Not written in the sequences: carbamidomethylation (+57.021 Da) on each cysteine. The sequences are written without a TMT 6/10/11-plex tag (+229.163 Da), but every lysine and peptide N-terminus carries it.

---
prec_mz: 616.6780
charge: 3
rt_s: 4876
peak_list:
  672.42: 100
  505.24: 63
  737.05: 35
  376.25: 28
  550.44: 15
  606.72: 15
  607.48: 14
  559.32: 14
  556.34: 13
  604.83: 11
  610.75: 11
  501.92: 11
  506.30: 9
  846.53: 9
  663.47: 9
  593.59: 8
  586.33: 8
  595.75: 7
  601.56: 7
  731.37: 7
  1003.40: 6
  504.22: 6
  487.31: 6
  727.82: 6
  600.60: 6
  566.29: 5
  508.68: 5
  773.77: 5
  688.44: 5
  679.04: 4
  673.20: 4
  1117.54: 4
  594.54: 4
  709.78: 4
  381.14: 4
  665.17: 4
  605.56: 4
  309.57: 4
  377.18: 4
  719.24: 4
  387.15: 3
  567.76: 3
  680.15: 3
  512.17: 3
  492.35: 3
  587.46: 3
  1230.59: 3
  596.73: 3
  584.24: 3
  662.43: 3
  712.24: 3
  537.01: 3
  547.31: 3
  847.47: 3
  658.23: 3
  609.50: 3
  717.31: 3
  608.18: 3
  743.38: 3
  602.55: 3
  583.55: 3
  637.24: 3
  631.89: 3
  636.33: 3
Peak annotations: y1 at 376.25, y1 M+1 at 377.18, y2-H2O at 487.31, b8^2 at 501.92, y2 at 505.24, y2 M+1 at 506.30, b9-H2O^2 at 550.44, y8^2 at 556.34, b9^2 at 559.32, y9^2 or b10-H2O^2 at 606.72, precursor-H2O^3 at 610.75, b4 at 636.33, b11-H2O^2 at 663.47, b11^2 at 672.42, b12^2 at 737.05, y5 at 846.53, y5 M+1 at 847.47, b9 at 1117.54, b10 at 1230.59
Candidate peptides:
* GTTM[Oxidation]TPPADLIEK [99%]
Modifications: oxidation on M4; Formula: C75[13C]8H140N16[15N]2O26S; Precursor error: +0.3 ppm; Intensity explained: 63%; Bonds covered: 7 of 12; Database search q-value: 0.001; Protein match: Laminin subunit alpha-2 (LAMA2, P24043); Location: 1367-1379; Taxon: Homo sapiens; Neutral mass: 1847.012 Da; Order not shown by the fragments: G1-M4, P6-A8

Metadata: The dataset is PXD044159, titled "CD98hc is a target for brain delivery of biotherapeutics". The sample analysed here came from Homo sapiens. Peptides were produced with trypsin as the protease. Tandem mass spectra were obtained on Orbitrap Fusion by means of CID fragmentation. Expect fragment mass errors of up to 0.5 m/z.